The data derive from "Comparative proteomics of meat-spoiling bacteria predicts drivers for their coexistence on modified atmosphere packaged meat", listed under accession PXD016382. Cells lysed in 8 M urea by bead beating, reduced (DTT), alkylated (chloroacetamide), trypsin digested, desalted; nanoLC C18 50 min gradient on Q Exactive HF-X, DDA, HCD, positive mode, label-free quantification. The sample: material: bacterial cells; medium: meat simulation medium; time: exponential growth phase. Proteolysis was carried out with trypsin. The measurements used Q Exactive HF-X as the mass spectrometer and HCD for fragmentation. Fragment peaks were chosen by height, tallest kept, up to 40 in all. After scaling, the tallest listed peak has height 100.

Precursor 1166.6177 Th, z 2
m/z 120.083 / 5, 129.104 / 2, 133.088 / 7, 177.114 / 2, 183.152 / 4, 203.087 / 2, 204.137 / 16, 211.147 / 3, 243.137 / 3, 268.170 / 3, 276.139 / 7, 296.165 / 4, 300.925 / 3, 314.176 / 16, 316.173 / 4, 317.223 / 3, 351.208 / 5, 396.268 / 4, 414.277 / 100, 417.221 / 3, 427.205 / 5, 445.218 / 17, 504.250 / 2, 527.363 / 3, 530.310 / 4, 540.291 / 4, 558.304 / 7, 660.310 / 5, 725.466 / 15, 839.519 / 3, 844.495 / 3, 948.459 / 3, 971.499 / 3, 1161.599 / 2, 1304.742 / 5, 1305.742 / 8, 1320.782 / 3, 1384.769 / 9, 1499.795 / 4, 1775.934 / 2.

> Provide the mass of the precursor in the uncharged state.
From (m/z − 1.00728) × 2 we get 2331.221 Da.

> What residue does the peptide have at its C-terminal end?
Lysine, symbol K.

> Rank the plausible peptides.
* EIAMIFQDPM[+15.9949]TSLNPTIPIGK: 99%

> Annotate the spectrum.
y2 at 204.137, y3 at 317.223, y4 at 414.277, y5 at 527.363, y7 at 725.466, y13 at 1384.769, y14 at 1499.795, b2 at 243.137, b3 at 314.176, b4 at 445.218, b5 at 558.304, b8 at 948.459, y1-18 at 129.104, y4-18 at 396.268, b3-18 at 296.165, b4-18 at 427.205, b5-18 at 540.291, a4 at 417.221, a5 at 530.310, internal IP-28 at 183.152, internal AM at 203.087, internal IP at 211.147, internal PIG at 268.170, internal FQ at 276.139, internal IAM at 316.173, internal IFQD at 504.250, internal PM[+15.9949]TSLN at 660.310, Imm-F at 120.083